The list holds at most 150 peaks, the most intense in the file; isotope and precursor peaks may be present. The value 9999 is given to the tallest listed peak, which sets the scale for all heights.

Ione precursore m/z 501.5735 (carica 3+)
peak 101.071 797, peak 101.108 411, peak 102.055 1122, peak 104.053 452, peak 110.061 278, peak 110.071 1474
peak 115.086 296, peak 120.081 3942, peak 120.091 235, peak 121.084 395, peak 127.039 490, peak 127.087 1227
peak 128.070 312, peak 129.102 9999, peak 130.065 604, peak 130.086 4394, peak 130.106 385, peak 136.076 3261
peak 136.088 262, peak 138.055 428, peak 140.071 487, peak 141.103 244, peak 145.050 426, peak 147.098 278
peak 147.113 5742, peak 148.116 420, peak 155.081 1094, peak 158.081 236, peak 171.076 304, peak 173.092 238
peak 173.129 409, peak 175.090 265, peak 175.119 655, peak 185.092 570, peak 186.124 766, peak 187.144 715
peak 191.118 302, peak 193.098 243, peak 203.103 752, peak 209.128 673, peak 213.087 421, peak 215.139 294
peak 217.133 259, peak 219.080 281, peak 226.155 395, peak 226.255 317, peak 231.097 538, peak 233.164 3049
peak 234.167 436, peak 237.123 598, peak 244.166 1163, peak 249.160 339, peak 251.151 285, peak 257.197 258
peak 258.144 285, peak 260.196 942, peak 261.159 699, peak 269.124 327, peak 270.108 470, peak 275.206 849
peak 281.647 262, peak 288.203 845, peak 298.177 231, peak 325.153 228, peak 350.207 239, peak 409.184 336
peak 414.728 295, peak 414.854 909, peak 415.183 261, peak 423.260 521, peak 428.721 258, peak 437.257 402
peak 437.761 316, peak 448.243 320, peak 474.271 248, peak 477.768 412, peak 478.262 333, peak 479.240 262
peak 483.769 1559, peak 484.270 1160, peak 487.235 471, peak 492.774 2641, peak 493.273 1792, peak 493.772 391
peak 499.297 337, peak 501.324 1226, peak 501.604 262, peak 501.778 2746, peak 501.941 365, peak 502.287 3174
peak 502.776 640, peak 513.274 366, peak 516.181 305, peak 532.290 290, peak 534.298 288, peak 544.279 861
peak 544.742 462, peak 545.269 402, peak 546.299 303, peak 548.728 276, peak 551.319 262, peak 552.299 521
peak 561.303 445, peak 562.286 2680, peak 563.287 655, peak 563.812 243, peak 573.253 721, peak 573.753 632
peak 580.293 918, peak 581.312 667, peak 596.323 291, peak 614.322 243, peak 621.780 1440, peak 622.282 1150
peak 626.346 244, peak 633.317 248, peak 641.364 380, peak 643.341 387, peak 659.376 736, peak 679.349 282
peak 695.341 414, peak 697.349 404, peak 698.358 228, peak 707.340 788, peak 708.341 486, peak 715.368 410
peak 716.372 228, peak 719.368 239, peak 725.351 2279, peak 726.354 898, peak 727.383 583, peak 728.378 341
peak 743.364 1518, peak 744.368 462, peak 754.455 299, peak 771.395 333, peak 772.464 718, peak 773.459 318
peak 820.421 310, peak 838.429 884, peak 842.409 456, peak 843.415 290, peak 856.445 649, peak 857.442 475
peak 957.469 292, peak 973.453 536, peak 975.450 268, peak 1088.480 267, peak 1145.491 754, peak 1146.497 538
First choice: IFPGN[Deamidated]MDNNSHKK - firm, 99%
Molecular formula: C64H99N19O21S | Calculated monoisotopic mass: 1501.6984 Da | Intensity explained: 37% | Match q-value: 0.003 | Observed mass: 1501.699 Da | Stretches of unproven order: I1-F2, S10-H11
Ion assignments: 101.108 [imm. K]; 104.053 [imm. M]; 110.071 [imm. H]; 120.081 [imm. F]; 121.084 [imm. F iso1]; 129.102 [y_1-H2O]; 130.086 [y_1-NH3]; 130.106 [y_1-H2O iso1]; 147.113 [y_1]; 148.116 [y_1 iso1]; 233.164 [a_2]; 234.167 [a_2 iso1]; 257.197 [y_2-H2O]; 261.159 [b_2]; 270.108 [int(PGN[Deamidated])]; 275.206 [y_2]; 414.854 [y_11 3+]; 499.297 [y_4]; 544.742 [y_9 2+]; 573.253 [y_10 2+]; 573.753 [y_10 2+ iso1]; 621.780 [y_11 2+]; 622.282 [y_11 2+ iso1]; 727.383 [y_6]; 842.409 [y_7]; 843.415 [y_7 iso1]; 973.453 [y_8]; 1088.480 [y_9]; 1145.491 [y_10]; 1146.497 [y_10 iso1]

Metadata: The protein sample was treated with trypsin for digestion. Measured on Orbitrap Exploris 480.